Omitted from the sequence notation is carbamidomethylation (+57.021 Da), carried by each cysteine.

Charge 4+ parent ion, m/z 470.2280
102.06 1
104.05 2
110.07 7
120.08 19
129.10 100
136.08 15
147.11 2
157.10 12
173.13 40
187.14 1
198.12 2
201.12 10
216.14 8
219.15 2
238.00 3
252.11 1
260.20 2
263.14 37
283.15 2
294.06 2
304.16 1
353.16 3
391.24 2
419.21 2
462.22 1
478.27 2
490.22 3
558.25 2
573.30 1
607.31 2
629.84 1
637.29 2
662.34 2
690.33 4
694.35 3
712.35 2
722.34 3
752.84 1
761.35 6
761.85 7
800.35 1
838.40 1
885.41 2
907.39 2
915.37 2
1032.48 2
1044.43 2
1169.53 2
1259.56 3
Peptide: GVSLTNHHFYDESKPF
Probability: 99%
Mods: none
Elemental formula: C86H120N22O26
Error: +4.5 ppm
Protein match: Glucosidase 2 subunit beta (PRKCSH, P14314)
Precursor neutral mass: 1876.883 Da
Residues whose order the peaks leave open: G1-V2, S3-L4, T5-H7, P15-F16
Ions assigned: {"263.14": "y2", "391.24": "y3", "478.27": "y4", "607.31": "y5", "722.34": "y6", "885.41": "y7", "1032.48": "y8", "1169.53": "y9", "761.35": "y12++", "157.10": "b2", "353.16": "y6-NH3++", "752.84": "y12-NH3++", "129.10": "a2", "216.14": "a3", "173.13": "internal SL-CO", "201.12": "internal SL", "252.11": "internal NH", "490.22": "internal TNHH", "102.06": "immonium E", "110.07": "immonium H", "120.08": "immonium F", "136.08": "immonium Y", "761.85": "y12++ 13C"}

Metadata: The sample is from Homo sapiens. Fragmentation: HCD.